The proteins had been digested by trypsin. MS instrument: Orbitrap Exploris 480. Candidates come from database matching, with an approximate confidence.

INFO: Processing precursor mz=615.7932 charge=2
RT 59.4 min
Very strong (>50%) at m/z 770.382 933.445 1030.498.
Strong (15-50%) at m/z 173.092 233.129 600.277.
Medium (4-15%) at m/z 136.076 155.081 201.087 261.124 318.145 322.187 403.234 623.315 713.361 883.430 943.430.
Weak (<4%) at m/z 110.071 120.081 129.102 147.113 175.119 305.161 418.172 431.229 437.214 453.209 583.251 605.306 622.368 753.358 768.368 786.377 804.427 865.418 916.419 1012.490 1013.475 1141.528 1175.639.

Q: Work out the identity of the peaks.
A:
y2+ +RF: 322.187
y3+ +D: 437.214
y4+ +Y: 600.277
y5+ +I: 713.361
y6+ +G: 770.382
y7+ +Y: 933.445
y8+ +P: 1030.498
b2+ +AE: 201.087
y2-NH3+: 305.161
y4-NH3+: 583.251
y6-NH3+: 753.358
y7-NH3+: 916.419
y8-H2O+: 1012.490
y8-NH3+: 1013.475
y9-H2O+: 1141.528
a2+: 173.092
internal PY-CO: 233.129
internal PY: 261.124
internal PYG: 318.145
internal PYGI: 431.229
F immonium: 120.081
Y immonium: 136.076

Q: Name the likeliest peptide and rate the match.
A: AEPYGIYDRF
Reliability: almost certain, 99%
Other candidates: none

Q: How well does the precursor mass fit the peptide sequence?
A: +0.1 ppm, based on a calculated m/z of 615.7931.

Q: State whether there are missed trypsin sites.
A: n = 1; after R9.

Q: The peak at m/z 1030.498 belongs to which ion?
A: The peak at m/z 1030.498 comes from y8+, that is, the last 8 residues (PYGIYDRF), charge 1+.

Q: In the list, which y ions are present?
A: y2, y3, y4, y5, y6, y7 and y8.